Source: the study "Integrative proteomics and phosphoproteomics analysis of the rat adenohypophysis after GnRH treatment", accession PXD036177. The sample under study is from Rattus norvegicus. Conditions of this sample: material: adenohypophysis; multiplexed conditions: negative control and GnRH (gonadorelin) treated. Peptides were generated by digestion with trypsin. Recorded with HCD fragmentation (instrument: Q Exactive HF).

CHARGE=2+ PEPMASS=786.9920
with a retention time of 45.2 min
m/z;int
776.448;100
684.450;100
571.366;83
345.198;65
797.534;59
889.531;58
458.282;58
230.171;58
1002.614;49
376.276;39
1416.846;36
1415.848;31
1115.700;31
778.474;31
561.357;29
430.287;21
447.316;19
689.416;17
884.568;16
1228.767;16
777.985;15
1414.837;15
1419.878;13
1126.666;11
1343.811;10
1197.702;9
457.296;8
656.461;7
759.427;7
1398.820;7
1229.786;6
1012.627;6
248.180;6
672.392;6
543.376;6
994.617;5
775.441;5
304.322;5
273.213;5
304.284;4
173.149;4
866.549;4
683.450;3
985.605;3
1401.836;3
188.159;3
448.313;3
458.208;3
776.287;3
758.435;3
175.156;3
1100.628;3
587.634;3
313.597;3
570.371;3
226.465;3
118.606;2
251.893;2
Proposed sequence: [TMT6plex]-DILLISQNAK[TMT6plex]
How sure: confident, 99%
Also possible: none close
Molecular formula: C65[13C]8H127N15[15N]2O20
Theoretical neutral mass: 1571.9652 Da
Precursor error: +2.7 ppm
Share of listed intensity explained: 80%
Backbone bonds with an ion: 9 of 9
Precursor neutral mass: 1571.969 Da
Order not fixed by the main ion series: none
Identified fragments:
230.171	intact tag
345.198	b1
376.276	y1
430.287	a2
447.316	y2
458.282	b2
543.376	a3
561.357	y3
571.366	b3
672.392	y4-NH3
684.450	b4
689.416	y4
758.435	y5-H2O
759.427	y5-NH3
776.448	y5
777.985	prec-H2O++
778.474	prec-NH3++
797.534	b5
866.549	b6-H2O
884.568	b6
889.531	y6
994.617	b7-H2O
1002.614	y7
1012.627	b7
1115.700	y8
1126.666	b8
1197.702	b9